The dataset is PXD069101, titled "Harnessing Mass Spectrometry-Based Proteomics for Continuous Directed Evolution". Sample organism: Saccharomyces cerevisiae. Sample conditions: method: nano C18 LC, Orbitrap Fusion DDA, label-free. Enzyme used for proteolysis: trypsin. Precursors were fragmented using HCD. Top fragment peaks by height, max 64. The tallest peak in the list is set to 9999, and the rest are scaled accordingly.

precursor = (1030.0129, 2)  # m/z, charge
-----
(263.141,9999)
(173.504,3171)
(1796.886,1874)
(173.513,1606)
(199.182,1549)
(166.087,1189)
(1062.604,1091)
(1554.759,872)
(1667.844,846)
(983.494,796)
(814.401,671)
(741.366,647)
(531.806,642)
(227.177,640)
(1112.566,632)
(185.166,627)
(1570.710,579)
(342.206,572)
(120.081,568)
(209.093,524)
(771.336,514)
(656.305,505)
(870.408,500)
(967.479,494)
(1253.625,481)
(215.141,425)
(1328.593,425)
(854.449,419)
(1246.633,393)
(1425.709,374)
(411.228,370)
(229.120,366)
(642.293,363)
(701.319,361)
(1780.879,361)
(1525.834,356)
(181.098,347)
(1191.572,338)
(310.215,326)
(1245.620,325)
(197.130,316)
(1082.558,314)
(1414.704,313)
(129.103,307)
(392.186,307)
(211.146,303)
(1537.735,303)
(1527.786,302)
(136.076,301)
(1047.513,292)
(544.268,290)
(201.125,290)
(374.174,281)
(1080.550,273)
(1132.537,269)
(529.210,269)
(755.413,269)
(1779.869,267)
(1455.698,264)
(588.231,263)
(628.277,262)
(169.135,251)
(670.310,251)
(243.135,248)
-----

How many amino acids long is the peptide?
18 residues in total.

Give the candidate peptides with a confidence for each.
ILDSDGNVLVDHFEIEPF (99%)

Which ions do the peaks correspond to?
120.081: F immonium, 166.087: y1, 199.182: a2, 201.125: int. LD-CO, 215.141: int. EI-CO, 227.177: b2, 229.120: int. LD, 243.135: int. EI, 263.141: y2, 342.206: b3, 374.174: y3-H2O, 392.186: y3, 411.228: b4-H2O, 529.210: int. DHFE, 544.268: b5, 814.401: b8, 1132.537: y9, 1245.620: y10, 1246.633: y10 13C, 1425.709: b13, 1537.735: b14-NH3, 1554.759: b14, 1667.844: b15, 1779.869: b16-NH3, 1780.879: b16-NH3 13C, 1796.886: b16